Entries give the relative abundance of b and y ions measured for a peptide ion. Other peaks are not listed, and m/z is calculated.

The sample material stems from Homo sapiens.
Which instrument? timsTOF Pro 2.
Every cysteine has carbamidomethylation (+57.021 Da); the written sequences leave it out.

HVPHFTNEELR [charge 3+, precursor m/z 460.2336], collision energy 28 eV
[
1045.506	48.10 = y8
908.447	74.32 = y7
761.379	100.00 = y6
660.331	90.19 = y5
571.783	71.58 = y9^2
546.288	71.04 = y4
523.257	56.84 = y8^2
471.246	52.44 = b4
417.246	62.30 = y3
334.187	77.05 = b3
288.203	61.77 = y2
237.135	67.24 = b2
]

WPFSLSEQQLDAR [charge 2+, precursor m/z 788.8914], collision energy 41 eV
[
1390.696	51.07 = y12
1293.643	51.61 = y11
1146.575	55.42 = y10
1059.543	51.07 = y9
946.459	100.00 = y8
859.427	57.62 = y7
730.384	34.23 = y6
631.324	67.38 = b5
602.326	29.88 = y5
518.240	13.59 = b4
284.139	32.06 = b2
246.156	73.93 = y2
]

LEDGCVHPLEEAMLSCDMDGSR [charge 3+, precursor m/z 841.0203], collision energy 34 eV
[
1350.599	20.34 = b12
1139.963	33.20 = y20^2
1101.944	44.82 = b19^2
1044.431	43.99 = b18^2
1040.414	21.17 = y9
978.910	19.09 = b17^2
927.329	100.00 = y8
908.393	26.56 = b8
840.297	29.88 = y7
811.340	19.51 = b7
741.324	61.82 = b13^2
680.267	39.43 = y6
675.803	51.86 = b12^2
640.285	45.24 = b11^2
565.240	54.79 = y5
520.710	60.99 = y9^2
434.199	55.18 = y4
]

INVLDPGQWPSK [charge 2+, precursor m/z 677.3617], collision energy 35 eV
[
1027.521	42.31 = y9
1023.526	60.45 = b9
914.437	93.41 = y8
799.410	100.00 = y7
702.357	38.45 = y6
555.314	28.56 = b5
517.277	25.27 = y4
440.287	52.73 = b4
331.198	5.49 = y3
327.203	72.51 = b3
228.134	71.97 = b2
]

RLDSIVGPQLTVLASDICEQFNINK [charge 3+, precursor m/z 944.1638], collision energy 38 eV
[
1550.890	49.19 = b15
1438.663	9.52 = y12
1279.737	35.99 = b12
1165.567	10.05 = y9
1079.621	40.21 = b10
1052.483	29.64 = y8
966.537	42.85 = b9
892.452	49.73 = y7
833.462	21.17 = b16^2
776.377	86.23 = y13^2
775.949	100.00 = b15^2
741.425	42.85 = b7
732.433	60.84 = b14^2
719.835	64.01 = y12^2
696.914	38.62 = b13^2
684.404	81.49 = b6
640.372	55.57 = b12^2
635.351	29.10 = y5
590.838	92.58 = b11^2
585.336	50.78 = b5
540.314	65.09 = b10^2
488.283	33.86 = y4
385.219	61.91 = b3
261.156	47.61 = y2
]

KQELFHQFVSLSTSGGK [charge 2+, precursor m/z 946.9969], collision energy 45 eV
[
1247.638	51.86 = y12
1157.610	42.11 = b9
1110.579	52.64 = y11
982.520	27.08 = y10
911.473	69.19 = b7
835.452	29.32 = y9
646.356	100.00 = b5
536.267	69.92 = y6
348.188	17.30 = y4
261.156	90.97 = y3
]

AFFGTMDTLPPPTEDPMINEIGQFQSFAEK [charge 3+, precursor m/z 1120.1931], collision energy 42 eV
[
1283.627	41.60 = y11
1188.065	57.62 = y21^2
1178.555	30.40 = b11
1154.584	24.40 = y10
1139.538	27.59 = y20^2
1081.502	18.01 = b10
1042.486	25.61 = y18^2
1041.500	100.00 = y9
984.479	34.01 = y8
984.450	41.99 = b9
871.365	27.20 = b8
856.420	9.20 = y7
709.352	22.40 = y6
655.291	31.20 = b6
581.293	50.78 = y5
347.193	40.41 = y3
]

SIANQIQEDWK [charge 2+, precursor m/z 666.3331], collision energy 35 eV
[
1131.543	57.81 = y9
1060.506	47.41 = y8
946.463	49.34 = y7
818.404	80.52 = y6
705.320	40.92 = y5
627.346	35.72 = b6
577.262	83.11 = y4
514.262	100.00 = b5
]

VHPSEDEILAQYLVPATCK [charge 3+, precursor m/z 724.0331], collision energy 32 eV
[
1219.595	17.05 = b11
1150.593	27.64 = y10
1091.537	18.82 = b10
1079.555	100.00 = y9
951.497	42.94 = y8
907.416	75.88 = b8
794.332	42.94 = b7
788.433	28.83 = y7
675.349	84.13 = y6
576.281	65.28 = y5
546.272	32.35 = b10^2
408.191	75.88 = y3
]

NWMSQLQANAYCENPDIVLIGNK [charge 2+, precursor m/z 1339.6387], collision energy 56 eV
[
1534.757	57.57 = y13
1307.584	28.05 = b11
1211.663	34.52 = y11
1144.520	58.25 = b10
1082.620	38.84 = y10
1073.483	65.48 = b9
968.578	89.21 = y9
959.440	92.82 = b8
888.403	34.52 = b7
760.345	69.78 = b6
756.498	58.25 = y7
647.261	43.16 = b5
643.414	58.98 = y6
544.345	85.60 = y5
432.170	100.00 = b3
318.177	53.96 = y3
301.130	66.89 = b2
]

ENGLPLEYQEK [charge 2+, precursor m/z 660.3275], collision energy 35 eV
[
1076.562	28.34 = y9
906.457	100.00 = y7
809.404	67.92 = y6
696.320	66.31 = y5
567.277	86.62 = y4
511.251	18.18 = b5
301.114	71.14 = b3
244.093	43.85 = b2
]

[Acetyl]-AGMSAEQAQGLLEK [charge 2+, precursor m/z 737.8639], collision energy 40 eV
[
1304.651	42.43 = y12
1173.611	28.27 = y11
1086.579	26.76 = y10
1015.542	55.57 = y9
973.404	40.41 = b10
916.383	34.35 = b9
886.499	44.95 = y8
788.324	30.30 = b8
758.441	69.68 = y7
717.287	59.62 = b7
687.404	49.49 = y6
559.345	73.24 = y5
502.324	61.13 = y4
389.239	100.00 = y3
276.155	94.43 = y2
]